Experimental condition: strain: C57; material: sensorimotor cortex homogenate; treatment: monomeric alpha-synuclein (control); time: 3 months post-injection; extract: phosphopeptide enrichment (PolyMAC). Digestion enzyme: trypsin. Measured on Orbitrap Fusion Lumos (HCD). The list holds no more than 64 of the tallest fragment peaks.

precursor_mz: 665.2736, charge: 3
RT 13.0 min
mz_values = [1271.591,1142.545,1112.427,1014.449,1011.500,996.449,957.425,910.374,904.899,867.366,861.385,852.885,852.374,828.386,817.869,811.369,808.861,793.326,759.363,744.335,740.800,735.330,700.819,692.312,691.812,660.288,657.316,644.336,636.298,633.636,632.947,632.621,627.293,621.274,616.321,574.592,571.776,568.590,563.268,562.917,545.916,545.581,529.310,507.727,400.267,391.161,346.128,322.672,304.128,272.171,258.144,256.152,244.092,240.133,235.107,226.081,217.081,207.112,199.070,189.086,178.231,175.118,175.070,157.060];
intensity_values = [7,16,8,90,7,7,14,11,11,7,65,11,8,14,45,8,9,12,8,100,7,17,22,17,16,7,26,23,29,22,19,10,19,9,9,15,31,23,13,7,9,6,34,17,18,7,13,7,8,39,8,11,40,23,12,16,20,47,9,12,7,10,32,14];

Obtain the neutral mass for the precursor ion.
Neutral mass = 3 × (m/z − 1.00728) = 1992.799 Da.

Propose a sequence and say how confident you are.
* SSSFSEEKGES[+79.9663]DDEKPR	high, 99%

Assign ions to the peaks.
y(1) (175.118); y(2) (272.171); y(3) (400.267); y(4) (529.310); y(5) (644.336); y(5)²⁺ (322.672); y(6) (759.363); y(9) (1112.427); y(13)²⁺ (793.326); y(15)²⁺ (910.374); b(2) (175.070); y(4)-H2O²⁺ (256.152); y(7)-H3PO4 (828.386); y(8)-H3PO4 (957.425); y(9)-H3PO4 (1014.449); y(9)-H3PO4²⁺ (507.727); y(10)-H3PO4 (1142.545); y(10)-H3PO4²⁺ (571.776); y(11)-H3PO4 (1271.591); y(11)-H3PO4²⁺ (636.298); y(12)-H3PO4²⁺ (700.819); y(12)-H2O²⁺ (740.800); y(13)-H3PO4²⁺ (744.335); y(14)-H3PO4²⁺ (817.869); y(15)-H3PO4²⁺ (861.385); y(16)-H3PO4²⁺ (904.899); b(2)-H2O (157.060); b(3)-H2O (244.092); b(4)-H2O (391.161); int SE-CO (189.086); int SE-H2O (199.070); int SF-CO (207.112); int SE (217.081); int SF (235.107); int EK-H2O (240.133); int EK (258.144)

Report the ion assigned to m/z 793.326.
m/z 793.326 is due to y(13)²⁺, that is, the last 13 residues (SEEKGESDDEKPR), charge 2+.

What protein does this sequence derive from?
Apoptotic chromatin condensation inducer in the nucleus (Acin1, Q9JIX8), residues 206 to 222.

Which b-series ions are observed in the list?
b2.